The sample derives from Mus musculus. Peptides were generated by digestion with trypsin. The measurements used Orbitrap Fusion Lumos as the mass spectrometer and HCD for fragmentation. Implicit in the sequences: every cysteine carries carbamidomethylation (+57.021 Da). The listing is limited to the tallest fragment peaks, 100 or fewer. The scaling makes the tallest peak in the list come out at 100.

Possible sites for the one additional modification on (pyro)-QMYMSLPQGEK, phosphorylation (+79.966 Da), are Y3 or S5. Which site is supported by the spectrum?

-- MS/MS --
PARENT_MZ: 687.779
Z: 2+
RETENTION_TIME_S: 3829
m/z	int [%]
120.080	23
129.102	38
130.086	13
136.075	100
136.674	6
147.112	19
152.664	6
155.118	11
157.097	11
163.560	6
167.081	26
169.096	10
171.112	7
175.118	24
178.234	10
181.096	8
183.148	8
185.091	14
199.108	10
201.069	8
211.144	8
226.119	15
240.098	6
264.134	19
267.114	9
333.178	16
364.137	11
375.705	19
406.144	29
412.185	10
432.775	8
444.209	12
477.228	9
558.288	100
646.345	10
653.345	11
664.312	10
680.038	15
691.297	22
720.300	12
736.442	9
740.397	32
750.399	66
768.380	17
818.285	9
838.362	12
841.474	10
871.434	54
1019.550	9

The modification sits at S5, so the peptide is (pyro)-QMYMS(ph)LPQGEK. Placement on S5 fits b3+ at 406.144 and y7+ at 838.362; placement on Y3 does not.

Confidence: 0.99
Identified fragments:
ion	m/z
y1-H2O+	129.102
y1-NH3+	130.086
immonium Y	136.075
y1+	147.112
internal-LP-CO	183.148
internal-LP	211.144
internal-PQ	226.119
y3+	333.178
b3+	406.144
internal-PQGE	412.185
y4-NH3+	444.209
y5+	558.288
y7-H3PO4+	740.397
y7+	838.362
y8-H3PO4+	871.434